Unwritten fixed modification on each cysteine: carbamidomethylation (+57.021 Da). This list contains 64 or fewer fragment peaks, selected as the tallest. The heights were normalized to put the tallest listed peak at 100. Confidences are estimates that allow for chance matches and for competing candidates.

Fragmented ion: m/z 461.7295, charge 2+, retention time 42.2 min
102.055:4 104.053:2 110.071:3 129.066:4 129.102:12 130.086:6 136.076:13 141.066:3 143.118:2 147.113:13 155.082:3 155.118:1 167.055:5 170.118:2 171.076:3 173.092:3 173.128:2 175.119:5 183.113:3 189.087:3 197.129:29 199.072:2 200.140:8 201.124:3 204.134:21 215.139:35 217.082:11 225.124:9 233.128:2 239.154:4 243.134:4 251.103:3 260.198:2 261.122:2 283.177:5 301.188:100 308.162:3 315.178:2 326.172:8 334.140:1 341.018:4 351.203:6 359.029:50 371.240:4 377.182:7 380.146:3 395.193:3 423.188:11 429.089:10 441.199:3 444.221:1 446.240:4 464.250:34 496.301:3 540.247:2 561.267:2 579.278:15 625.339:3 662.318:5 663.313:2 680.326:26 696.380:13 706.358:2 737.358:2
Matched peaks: 147.113 is y1, 204.134 is y2, 301.188 is y3, 464.250 is y4, 579.278 is y5, 680.326 is y6, 243.134 is b2, 129.102 is y1-H2O, 130.086 is y1-NH3, 283.177 is y3-H2O, 446.240 is y4-H2O, 561.267 is y5-H2O, 662.318 is y6-H2O, 225.124 is b2-H2O, 326.172 is b3-H2O, 441.199 is b4-H2O, 102.055 is a1, 215.139 is a2, 155.082 is int. PG, 189.087 is int. TD-CO, 199.072 is int. TD-H2O, 217.082 is int. TD, 233.128 is int. YP-CO, 261.122 is int. YP, 380.146 is int. TDY, 136.076 is imm(Y)
Rank 1: ELTDYPGK
Reliability: 0.99
PTMs: none
Elemental formula: C41H63N9O15
Calculated mass: 921.4444 Da
Precursor mass error: +0.1 ppm
Intensity explained: 62%
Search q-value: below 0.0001
Neutral mass: 921.444 Da

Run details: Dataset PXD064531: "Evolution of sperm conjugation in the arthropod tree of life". The sample: organism: Cuerna striata; material: spermatostyles (pooled from several males); extract: SDS-PAGE gel slice, in-gel tryptic digest; fraction: gel slice 4. Cleaved with trypsin. These spectra were measured on Orbitrap Fusion Lumos.